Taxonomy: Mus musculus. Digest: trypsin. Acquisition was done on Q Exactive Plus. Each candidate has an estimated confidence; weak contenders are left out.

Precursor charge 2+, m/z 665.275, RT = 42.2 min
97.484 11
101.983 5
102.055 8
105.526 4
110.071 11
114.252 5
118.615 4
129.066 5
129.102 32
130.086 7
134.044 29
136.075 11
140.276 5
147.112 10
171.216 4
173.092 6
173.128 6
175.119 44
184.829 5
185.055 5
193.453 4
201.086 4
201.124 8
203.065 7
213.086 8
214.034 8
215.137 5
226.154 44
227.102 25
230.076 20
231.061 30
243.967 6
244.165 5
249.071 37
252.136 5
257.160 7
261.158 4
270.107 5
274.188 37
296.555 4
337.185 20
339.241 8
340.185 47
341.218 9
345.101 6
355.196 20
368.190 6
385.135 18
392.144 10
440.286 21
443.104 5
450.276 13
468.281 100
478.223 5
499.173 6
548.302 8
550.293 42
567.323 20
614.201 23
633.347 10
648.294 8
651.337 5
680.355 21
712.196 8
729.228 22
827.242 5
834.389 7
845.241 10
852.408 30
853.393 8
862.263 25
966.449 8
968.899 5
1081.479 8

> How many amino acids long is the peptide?
The peptide is 12 residues long.

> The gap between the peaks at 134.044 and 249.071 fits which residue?
Gap 115.027: aspartate (D), residue mass 115.027.

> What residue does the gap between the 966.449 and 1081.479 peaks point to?
The peaks are 115.030 apart, matching aspartate (D) with residue mass 115.027.

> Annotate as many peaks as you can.
y1 +D 134.04
y2 +D 249.07
y8 862.26
b2 +KP 226.15
b3 +E 355.20
b4 +L 468.28
b6 +PD 680.36
b8 +GD 852.41
b9 +N 966.45
b10 +D 1081.48
y2-H2O 231.06
y8-NH3 845.24
b3-H2O 337.19
b4-H2O 450.28
b5-NH3 548.30
b8-H2O 834.39
a4 440.29
internal PDG 270.11
internal PEL 340.19
internal DND 345.10
internal PDGD 385.14
internal PDGDN 499.17
internal PDGDND 614.20
immonium E 102.06

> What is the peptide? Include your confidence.
KPELPDGDNDDD
P(correct): 99%

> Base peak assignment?
The ion at m/z 468.281 is b4, corresponding to the first 4 residues (KPEL), charge 1+.